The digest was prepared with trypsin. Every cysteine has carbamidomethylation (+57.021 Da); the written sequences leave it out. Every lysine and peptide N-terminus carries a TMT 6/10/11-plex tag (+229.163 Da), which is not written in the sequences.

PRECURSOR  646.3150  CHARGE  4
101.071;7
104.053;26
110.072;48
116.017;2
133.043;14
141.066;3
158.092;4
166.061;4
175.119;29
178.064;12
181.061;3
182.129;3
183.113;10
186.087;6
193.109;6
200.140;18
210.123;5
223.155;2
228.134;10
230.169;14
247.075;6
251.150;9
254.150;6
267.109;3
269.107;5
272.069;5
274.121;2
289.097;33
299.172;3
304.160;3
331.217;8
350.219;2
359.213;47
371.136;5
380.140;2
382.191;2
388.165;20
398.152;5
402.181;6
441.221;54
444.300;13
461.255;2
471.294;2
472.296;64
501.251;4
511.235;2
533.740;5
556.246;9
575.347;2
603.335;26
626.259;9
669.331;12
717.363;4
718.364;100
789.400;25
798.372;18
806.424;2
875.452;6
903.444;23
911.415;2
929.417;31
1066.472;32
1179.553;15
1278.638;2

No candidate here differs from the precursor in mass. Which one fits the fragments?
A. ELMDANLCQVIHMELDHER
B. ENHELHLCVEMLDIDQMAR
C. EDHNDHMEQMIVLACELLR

A.

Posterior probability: 99%
Annotation: 101.071 = immonium Q; 104.053 = immonium M; 110.072 = immonium H; 133.043 = immonium C(cam); 158.092 = y1-NH3; 175.119 = y1; 186.087 = y4 3+; 200.140 = int NL-CO; 223.155 = int IH-CO; 228.134 = int NL; 230.169 = whole tag; 247.075 = int MD; 251.150 = int IH; 267.109 = int HE; 269.107 = int HM; 274.121 = int LC; 289.097 = int CQ; 299.172 = int ANL; 304.160 = y2; 331.217 = a1; 350.219 = int VIH; 359.213 = b1; 380.140 = int HME-H2O; 382.191 = int IHM; 388.165 = int NLC; 398.152 = int HME; 402.181 = int LCQ; 441.221 = y3; 444.300 = a2; 472.296 = b2; 501.251 = int LCQV; 511.235 = int IHME; 533.740 = y8 2+; 556.246 = y4; 575.347 = a3; 603.335 = b3; 669.331 = y5; 718.364 = b4; 789.400 = b5; 798.372 = y6; 875.452 = a6; 903.444 = b6; 929.417 = y7; 1066.472 = y8; 1179.553 = y9